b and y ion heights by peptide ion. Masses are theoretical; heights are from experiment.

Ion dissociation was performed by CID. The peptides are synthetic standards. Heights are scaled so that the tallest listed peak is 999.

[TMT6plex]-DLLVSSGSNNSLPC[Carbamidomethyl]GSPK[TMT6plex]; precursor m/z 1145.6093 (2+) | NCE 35
345.197	90	b1
376.276	40	y1
458.281	120	b2
473.328	340	y2
560.361	30	y3
571.365	210	b3
617.382	80	y4
670.434	240	b4
757.466	100	b5
777.413	20	y5
844.498	60	b6
874.465	999	y6
901.519	50	b7
916.972	40	y16²⁺
987.549	80	y7
988.551	90	b8
1074.582	60	y8
1102.594	70	b9
1188.624	40	y9
1216.637	80	b10
1302.667	40	y10
1303.669	150	b11
1389.699	70	y11
1416.753	440	b12
1446.721	70	y12
1533.753	80	y13
1620.785	180	y14
1673.837	30	b14
1719.853	60	y15
1730.858	20	b15
1817.890	80	b16
1832.937	20	y16
1946.021	40	y17

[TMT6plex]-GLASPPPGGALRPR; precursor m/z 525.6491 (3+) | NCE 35
175.119	20	y1
271.182	40	y4²⁺
272.172	70	y2
287.192	40	b1
306.701	10	y5²⁺
335.211	20	y6²⁺
400.276	110	b2
412.248	90	y8²⁺
428.273	20	y3
460.775	270	y9²⁺
471.313	220	b3
509.301	819	y10²⁺
541.357	160	y4
552.817	110	y11²⁺
558.345	999	b4
588.336	70	y12²⁺
612.394	20	y5
644.878	60	y13²⁺
652.388	110	b12²⁺
655.398	20	b5
669.415	50	y6
700.914	90	b13²⁺
726.437	120	y7
823.490	490	y8
920.542	140	y9

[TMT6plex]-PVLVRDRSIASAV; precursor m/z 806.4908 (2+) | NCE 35
426.291	70	b2
455.290	40	b6²⁺
533.340	130	b7²⁺
537.307	10	y10²⁺
539.375	120	b3
547.309	20	y6
576.856	70	b8²⁺
593.849	30	y11²⁺
633.398	60	b9²⁺
638.444	110	b4
643.383	10	y12²⁺
668.917	100	b10²⁺
703.410	999	y7
712.433	170	b11²⁺
747.951	839	b12²⁺
794.545	60	b5
818.437	110	y8
909.572	779	b6
974.538	10	y9
1065.673	20	b7
1073.606	20	y10
1186.690	10	y11

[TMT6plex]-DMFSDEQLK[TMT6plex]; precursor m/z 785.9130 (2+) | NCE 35
345.197	310	b1
376.276	260	y1
476.238	170	b2
489.360	170	y2
617.418	250	y3
623.306	200	b3
710.338	80	b4
746.461	899	y4
825.365	999	b5
861.488	100	y5
948.520	270	y6
954.408	190	b6
1082.466	210	b7
1095.588	200	y7
1195.550	210	b8
1226.629	280	y8

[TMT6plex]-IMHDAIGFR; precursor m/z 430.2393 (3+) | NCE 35
175.119	10	y1
306.180	260	b3²⁺
322.187	20	y2
343.254	40	b1
363.694	999	b4²⁺
379.209	330	y3
399.212	629	b5²⁺
408.212	50	y7²⁺
455.755	100	b6²⁺
474.295	270	b2
484.265	30	b7²⁺
492.293	310	y4
557.799	10	b8²⁺
563.330	310	y5
611.354	40	b3
678.357	270	y6
797.418	10	b5

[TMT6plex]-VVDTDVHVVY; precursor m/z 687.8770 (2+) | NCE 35
498.272	749	b7²⁺
517.277	20	y4
543.334	50	b3
547.806	999	b8²⁺
597.340	759	b9²⁺
616.345	60	y5
759.409	170	b5
832.420	20	y7
858.477	150	b6
995.536	30	b7

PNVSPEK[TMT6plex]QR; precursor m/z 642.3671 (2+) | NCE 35
212.103	220	b2
303.178	40	y2
311.171	160	b3
395.243	10	y4²⁺
398.203	120	b4
443.769	210	y5²⁺
487.285	260	y6²⁺
491.282	30	b7²⁺
495.256	50	b5
536.819	380	y7²⁺
555.311	120	b8²⁺
593.841	460	y8²⁺
624.299	999	b6
660.435	250	y3
789.478	40	y4
886.531	509	y5
973.563	320	y6
981.557	60	b7
1072.631	100	y7
1109.615	230	b8
1186.674	30	y8

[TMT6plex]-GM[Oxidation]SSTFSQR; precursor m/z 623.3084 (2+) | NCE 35
175.119	55	y1
269.143	123	y4²⁺
287.192	315	b1
303.178	192	y2
363.182	41	y6²⁺
390.210	192	y3
434.227	178	b2
521.259	260	b3
537.278	55	y4
608.291	712	b4
638.326	219	y5
709.339	712	b5
725.358	630	y6
812.390	588	y7
856.407	999	b6
943.439	465	b7
959.425	137	y8
1071.498	630	b8

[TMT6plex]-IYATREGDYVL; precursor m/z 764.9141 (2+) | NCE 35
343.254	80	b1
417.755	20	b5²⁺
482.277	30	b6²⁺
506.318	50	b2
510.787	10	b7²⁺
568.301	999	b8²⁺
577.355	50	b3
593.791	20	y10²⁺
649.833	190	b9²⁺
678.402	30	b4
695.325	10	y6
699.367	330	b10²⁺
834.503	10	b5
851.426	20	y7
952.473	30	y8
1023.511	50	y9
1135.594	20	b8
1186.574	160	y10
1298.658	30	b9

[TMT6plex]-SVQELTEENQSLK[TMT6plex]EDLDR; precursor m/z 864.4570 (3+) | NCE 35
290.146	10	y2
317.202	60	b1
324.153	10	y5²⁺
403.230	310	y3
416.271	70	b2
502.782	10	y6²⁺
518.257	100	y4
544.329	100	b3
559.324	30	y7²⁺
602.840	60	y8²⁺
647.299	40	y5
666.870	50	y9²⁺
673.372	240	b4
723.891	170	y10²⁺
786.456	170	b5
788.412	170	y11²⁺
852.934	100	y12²⁺
887.504	70	b6
903.458	90	y13²⁺
960.000	130	y14²⁺
973.036	90	b13²⁺
1004.557	50	y6
1016.546	140	b7
1024.521	90	y15²⁺
1037.557	210	b14²⁺
1088.550	80	y16²⁺
1095.071	549	b15²⁺
1117.641	40	y7
1138.084	110	y17²⁺
1145.589	120	b8
1151.613	50	b16²⁺
1204.673	40	y8
1209.126	999	b17²⁺
1259.632	40	b9
1332.732	10	y9
1387.690	30	b10
1446.775	20	y10
1474.722	20	b11
1575.818	10	y11
1587.806	20	b12

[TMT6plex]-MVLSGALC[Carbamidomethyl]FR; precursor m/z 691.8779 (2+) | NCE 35
322.187	100	y2
333.673	250	y5²⁺
361.211	669	b1
362.184	80	y6²⁺
460.279	609	b2
462.242	80	y8²⁺
482.218	50	y3
511.776	140	y9²⁺
573.363	490	b3
595.302	110	y4
660.395	759	b4
666.339	240	y5
717.417	270	b5
723.361	330	y6
788.454	589	b6
810.393	719	y7
901.538	440	b7
923.477	999	y8
1022.545	929	y9
1061.568	250	b8
1208.637	90	b9

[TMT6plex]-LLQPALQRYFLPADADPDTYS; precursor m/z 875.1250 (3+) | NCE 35
269.113	10	y2
343.254	20	b1
456.338	20	b2
485.188	10	y4
575.369	40	b8²⁺
582.241	150	y5
584.397	20	b3
656.901	60	b9²⁺
681.450	50	b4
697.268	120	y6
730.435	360	b10²⁺
752.487	150	b5
768.305	80	y7
786.977	999	b11²⁺
815.873	80	y14²⁺
835.503	110	b12²⁺
865.571	140	b6
883.332	20	y8
928.535	80	b14²⁺
936.444	20	y16²⁺
954.369	10	y9
964.054	240	b15²⁺
971.963	40	y17²⁺
993.629	10	b7
1020.489	40	y18²⁺
1021.567	549	b16²⁺
1051.422	559	y10
1070.094	40	b17²⁺
1084.518	30	y19²⁺
1127.607	50	b18²⁺
1141.060	40	y20²⁺
1149.731	10	b8
1164.505	100	y11
1178.131	190	b19²⁺
1311.574	10	y12
1312.794	20	b9

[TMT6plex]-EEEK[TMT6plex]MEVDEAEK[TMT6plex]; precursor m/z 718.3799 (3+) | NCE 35
359.213	120	b1
376.276	400	y1
460.250	40	y6²⁺
487.782	200	b4²⁺
488.255	210	b2
505.318	170	y2
553.302	260	b5²⁺
576.355	320	y3
590.292	30	y8²⁺
617.298	999	b3
667.357	440	b7²⁺
705.398	749	y4
724.871	509	b8²⁺
768.921	280	y9²⁺
789.392	470	b9²⁺
820.425	380	y5
824.911	250	b10²⁺
833.442	270	y10²⁺
889.432	460	b11²⁺
897.963	250	y11²⁺
919.493	320	y6
974.556	10	b4
1048.536	80	y7
1105.596	30	b5
1179.576	80	y8
1234.639	20	b6
1333.707	10	b7
1448.734	50	b8

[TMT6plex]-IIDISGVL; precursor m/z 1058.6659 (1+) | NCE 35
343.254	80	b1
456.338	110	b2
571.365	859	b3
684.449	380	b4
771.481	310	b5
828.503	609	b6
927.571	999	b7